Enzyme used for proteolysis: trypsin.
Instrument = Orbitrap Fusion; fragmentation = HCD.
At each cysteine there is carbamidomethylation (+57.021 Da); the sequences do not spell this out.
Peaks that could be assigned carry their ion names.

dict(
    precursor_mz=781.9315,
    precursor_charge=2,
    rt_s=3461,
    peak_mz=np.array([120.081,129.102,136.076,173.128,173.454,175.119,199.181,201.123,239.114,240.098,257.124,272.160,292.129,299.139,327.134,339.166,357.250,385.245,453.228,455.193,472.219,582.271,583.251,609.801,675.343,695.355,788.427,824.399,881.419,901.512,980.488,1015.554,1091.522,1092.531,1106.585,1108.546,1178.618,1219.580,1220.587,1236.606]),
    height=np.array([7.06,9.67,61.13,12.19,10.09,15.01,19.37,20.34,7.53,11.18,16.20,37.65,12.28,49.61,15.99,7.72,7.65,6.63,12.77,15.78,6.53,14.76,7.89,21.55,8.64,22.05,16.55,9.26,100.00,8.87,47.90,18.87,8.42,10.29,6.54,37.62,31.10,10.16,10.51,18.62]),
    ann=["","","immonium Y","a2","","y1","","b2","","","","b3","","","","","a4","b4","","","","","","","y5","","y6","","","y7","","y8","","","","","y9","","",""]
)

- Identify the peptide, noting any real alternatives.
  SLAIYNLLEDQKR
Reliability: very high, 99%
Another precursor seems to contribute: YYQQVGEIEMFR (2+), giving b2 327.134, y3 453.228, b3 455.193, y4 582.271, b4 583.251, y5 695.355, y6 824.399, y7 881.419, y8 980.488, y9 1108.546, y10 1236.606